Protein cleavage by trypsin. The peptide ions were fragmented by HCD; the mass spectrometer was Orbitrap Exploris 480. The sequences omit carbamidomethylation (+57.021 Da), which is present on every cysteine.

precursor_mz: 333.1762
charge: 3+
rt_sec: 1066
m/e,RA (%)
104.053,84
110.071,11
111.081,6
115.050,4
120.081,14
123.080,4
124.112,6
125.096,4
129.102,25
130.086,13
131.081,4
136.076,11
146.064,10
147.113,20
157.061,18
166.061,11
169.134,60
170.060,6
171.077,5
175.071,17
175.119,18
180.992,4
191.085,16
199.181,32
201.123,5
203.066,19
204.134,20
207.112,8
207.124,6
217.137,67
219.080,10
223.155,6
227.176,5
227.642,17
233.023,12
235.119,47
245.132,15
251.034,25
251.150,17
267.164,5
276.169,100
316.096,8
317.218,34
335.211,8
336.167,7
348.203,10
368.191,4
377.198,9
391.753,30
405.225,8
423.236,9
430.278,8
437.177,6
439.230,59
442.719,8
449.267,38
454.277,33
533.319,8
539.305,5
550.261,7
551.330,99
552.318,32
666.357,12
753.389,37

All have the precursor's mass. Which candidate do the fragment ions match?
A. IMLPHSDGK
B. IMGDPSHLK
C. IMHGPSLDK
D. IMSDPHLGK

D; IMSDPHLGK. Counting the matched b and y ions gives 6 for A, 5 for B, 5 for C and 12 for D.

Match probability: 99%
Peaks accounted for: [(147.113, "y1"), (204.134, "y2"), (317.218, "y3"), (454.277, "y4"), (227.642, "y4++"), (551.330, "y5"), (276.169, "y5++"), (666.357, "y6"), (753.389, "y7"), (377.198, "y7++"), (442.719, "y8++"), (245.132, "b2"), (129.102, "y1-H2O"), (130.086, "y1-NH3"), (368.191, "y7-H2O++"), (217.137, "a2"), (175.071, "int(SD-CO)"), (191.085, "int(MS-CO)"), (203.066, "int(SD)"), (207.124, "int(PH-CO)"), (219.080, "int(MS)"), (223.155, "int(HL-CO)"), (235.119, "int(PH)"), (251.150, "int(HL)"), (348.203, "int(PHL)"), (405.225, "int(PHLG)"), (437.177, "int(SDPH)"), (104.053, "imm(M)"), (110.071, "imm(H)")]